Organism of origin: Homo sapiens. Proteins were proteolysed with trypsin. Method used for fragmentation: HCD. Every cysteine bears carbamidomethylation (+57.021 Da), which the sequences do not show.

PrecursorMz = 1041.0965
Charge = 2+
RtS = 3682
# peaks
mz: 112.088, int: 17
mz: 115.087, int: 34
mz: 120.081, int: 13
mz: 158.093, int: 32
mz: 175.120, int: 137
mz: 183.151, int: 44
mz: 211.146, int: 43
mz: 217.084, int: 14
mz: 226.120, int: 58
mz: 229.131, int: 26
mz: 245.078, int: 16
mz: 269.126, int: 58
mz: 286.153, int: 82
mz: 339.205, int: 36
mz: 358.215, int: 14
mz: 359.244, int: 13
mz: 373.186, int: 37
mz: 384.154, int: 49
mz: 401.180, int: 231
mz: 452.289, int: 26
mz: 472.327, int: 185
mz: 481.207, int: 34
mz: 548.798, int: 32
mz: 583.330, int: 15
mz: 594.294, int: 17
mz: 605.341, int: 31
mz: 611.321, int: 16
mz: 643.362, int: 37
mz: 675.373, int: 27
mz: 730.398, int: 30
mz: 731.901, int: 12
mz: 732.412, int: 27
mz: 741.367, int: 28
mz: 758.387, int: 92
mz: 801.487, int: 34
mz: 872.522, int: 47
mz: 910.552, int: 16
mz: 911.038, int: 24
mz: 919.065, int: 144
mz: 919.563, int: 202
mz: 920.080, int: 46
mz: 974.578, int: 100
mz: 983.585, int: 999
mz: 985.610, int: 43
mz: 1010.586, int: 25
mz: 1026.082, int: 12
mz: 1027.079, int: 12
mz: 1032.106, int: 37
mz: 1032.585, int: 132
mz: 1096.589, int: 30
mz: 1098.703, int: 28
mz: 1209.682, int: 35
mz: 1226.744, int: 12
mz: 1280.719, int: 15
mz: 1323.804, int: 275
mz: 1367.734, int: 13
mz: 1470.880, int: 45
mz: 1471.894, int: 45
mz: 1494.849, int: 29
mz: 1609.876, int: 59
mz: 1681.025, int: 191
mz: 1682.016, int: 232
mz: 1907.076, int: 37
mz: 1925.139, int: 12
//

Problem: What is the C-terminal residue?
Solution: R, arginine.

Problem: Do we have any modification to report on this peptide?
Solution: No modifications to list.

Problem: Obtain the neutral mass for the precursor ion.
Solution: The calculation (m/z − 1.00728) × 2 returns 2080.178 Da.

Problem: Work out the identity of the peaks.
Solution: 175.120 is y1 | 359.244 is y3 | 472.327 is y4 | 801.487 is y7 | 872.522 is y8 | 985.610 is y9 | 1098.703 is y10 | 1226.744 is y11 | 1323.804 is y12 | 1470.880 is y13 | 1681.025 is y15 | 919.065 is y16^2 | 983.585 is y17^2 | 245.078 is b2 | 401.180 is b3 | 611.321 is b5 | 758.387 is b6 | 1096.589 is b9 | 548.798 is b9^2 | 1209.682 is b10 | 605.341 is b10^2 | 1280.719 is b11 | 1367.734 is b12 | 1609.876 is b14 | 1907.076 is b17 | 158.093 is y1-NH3 | 229.131 is y2-NH3 | 910.552 is y16-NH3^2 | 974.578 is y17-H2O^2 | 384.154 is b3-NH3 | 481.207 is b4-NH3 | 594.294 is b5-NH3 | 741.367 is b6-NH3 | 675.373 is b12-H2O^2 | 731.901 is b13-H2O^2 | 732.412 is b13-NH3^2 | 217.084 is a2 | 373.186 is a3 | 730.398 is a6 | 1032.106 is p-H2O^2 | 1032.585 is p-NH3^2 | 183.151 is PL-CO internal | 211.146 is PL internal | 226.120 is PQ internal | 286.153 is ER internal | 339.205 is PQI internal | 358.215 is PLF internal | 452.289 is PQIL internal | 583.330 is PLFPQ internal | 112.088 is imm. R-NH3 | 120.081 is imm. F | 919.563 is y16^2 M+1 | 1471.894 is y13 M+1 | 1682.016 is y15 M+1

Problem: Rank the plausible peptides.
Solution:
1. DERPLFPQILASIELLAR (prob. 99%)

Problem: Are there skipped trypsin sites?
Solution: It has none.

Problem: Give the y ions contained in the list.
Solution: y1, y3, y4, y7, y8, y9, y10, y11, y12, y13, y15, y16 and y17.